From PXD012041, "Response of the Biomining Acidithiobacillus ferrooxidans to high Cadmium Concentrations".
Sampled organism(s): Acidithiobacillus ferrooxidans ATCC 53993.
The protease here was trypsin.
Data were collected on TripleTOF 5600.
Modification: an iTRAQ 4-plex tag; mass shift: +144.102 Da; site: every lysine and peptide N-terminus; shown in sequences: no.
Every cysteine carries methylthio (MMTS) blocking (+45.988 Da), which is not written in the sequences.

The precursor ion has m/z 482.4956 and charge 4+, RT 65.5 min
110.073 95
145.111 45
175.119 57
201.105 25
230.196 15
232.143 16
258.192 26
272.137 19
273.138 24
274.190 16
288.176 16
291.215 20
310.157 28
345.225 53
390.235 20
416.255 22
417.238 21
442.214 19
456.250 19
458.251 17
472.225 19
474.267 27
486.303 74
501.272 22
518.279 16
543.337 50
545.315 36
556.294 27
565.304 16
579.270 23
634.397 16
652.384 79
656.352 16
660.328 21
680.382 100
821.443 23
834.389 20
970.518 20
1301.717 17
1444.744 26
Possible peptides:
1. LLDGHIYHSSDAEAVR [firm, 99%]
Elemental formula: C81[13C]3H131N24[15N]O27 | Share of listed intensity explained: 52% | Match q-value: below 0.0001 | Protein: Glutamyl-tRNA reductase (hemA, A0A2W1K2F3) | Protein positions: 103-118 | Observed mass: 1925.953 Da
Fragment matches:
110.073 95 imm. H
145.111 45 n/a
175.119 57 y1
201.105 25 n/a
230.196 15 a1
232.143 16 n/a
258.192 26 b1
272.137 19 n/a
273.138 24 n/a
274.190 16 y2
288.176 16 n/a
291.215 20 n/a
310.157 28 n/a
345.225 53 y3
390.235 20 n/a
416.255 22 n/a
417.238 21 n/a
442.214 19 n/a
456.250 19 y4-H2O
458.251 17 n/a
472.225 19 n/a
474.267 27 y4
486.303 74 b3
501.272 22 n/a
518.279 16 n/a
543.337 50 n/a
545.315 36 y5
556.294 27 n/a
565.304 16 n/a
579.270 23 n/a
634.397 16 n/a
652.384 79 a5
656.352 16 n/a
660.328 21 y6
680.382 100 b5
821.443 23 n/a
834.389 20 y8
970.518 20 n/a
1301.717 17 n/a
1444.744 26 n/a